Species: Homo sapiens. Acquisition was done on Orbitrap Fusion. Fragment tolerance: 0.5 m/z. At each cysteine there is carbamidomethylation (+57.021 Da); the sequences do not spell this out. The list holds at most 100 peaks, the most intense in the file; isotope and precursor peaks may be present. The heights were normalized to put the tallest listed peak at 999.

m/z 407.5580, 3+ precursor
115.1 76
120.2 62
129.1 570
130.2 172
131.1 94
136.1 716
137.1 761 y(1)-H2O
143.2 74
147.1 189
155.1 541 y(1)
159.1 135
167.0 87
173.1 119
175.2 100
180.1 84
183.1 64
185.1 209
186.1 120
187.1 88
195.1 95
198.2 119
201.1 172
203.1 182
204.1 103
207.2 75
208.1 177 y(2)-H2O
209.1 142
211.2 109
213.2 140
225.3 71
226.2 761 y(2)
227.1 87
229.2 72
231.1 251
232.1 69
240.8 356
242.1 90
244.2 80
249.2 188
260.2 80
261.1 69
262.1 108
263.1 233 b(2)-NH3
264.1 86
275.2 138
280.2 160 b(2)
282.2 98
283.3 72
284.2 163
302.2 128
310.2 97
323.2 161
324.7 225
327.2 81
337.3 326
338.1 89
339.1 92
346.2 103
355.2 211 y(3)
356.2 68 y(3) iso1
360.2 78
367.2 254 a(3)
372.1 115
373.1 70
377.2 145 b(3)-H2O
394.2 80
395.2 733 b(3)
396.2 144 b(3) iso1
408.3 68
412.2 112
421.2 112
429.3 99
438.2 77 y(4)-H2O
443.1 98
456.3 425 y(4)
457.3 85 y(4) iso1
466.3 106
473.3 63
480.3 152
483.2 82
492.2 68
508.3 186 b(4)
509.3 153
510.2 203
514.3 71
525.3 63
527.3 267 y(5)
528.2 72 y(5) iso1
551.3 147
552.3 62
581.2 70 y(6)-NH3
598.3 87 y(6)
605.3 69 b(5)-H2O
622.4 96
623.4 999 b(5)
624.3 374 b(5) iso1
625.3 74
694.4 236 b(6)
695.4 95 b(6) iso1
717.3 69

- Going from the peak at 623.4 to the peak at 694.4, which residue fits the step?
  Measured gap 71.0 versus residue mass 71.0: a match to alanine (A).

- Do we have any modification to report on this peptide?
  Yes, the peptide carries a heavy SILAC label on R2 and a heavy SILAC label on K11.

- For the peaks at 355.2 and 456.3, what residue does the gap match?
  Delta = 101.1; match: threonine (T) (residue mass 101.0).

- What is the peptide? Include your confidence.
  IR(+10)DIDAATEAK(+8)
Confidence in the match: very high
Runners-up: none close

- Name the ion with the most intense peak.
  That's b(5) at m/z 623.4, in other words the first 5 residues (IRDID), charge 1+.

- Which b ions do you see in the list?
  b2, b3, b4, b5 and b6.

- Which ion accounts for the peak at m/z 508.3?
  Peak m/z 508.3 -> b(4): the first 4 residues (IRDI), charge 1+.

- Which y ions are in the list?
  y1, y2, y3, y4, y5 and y6.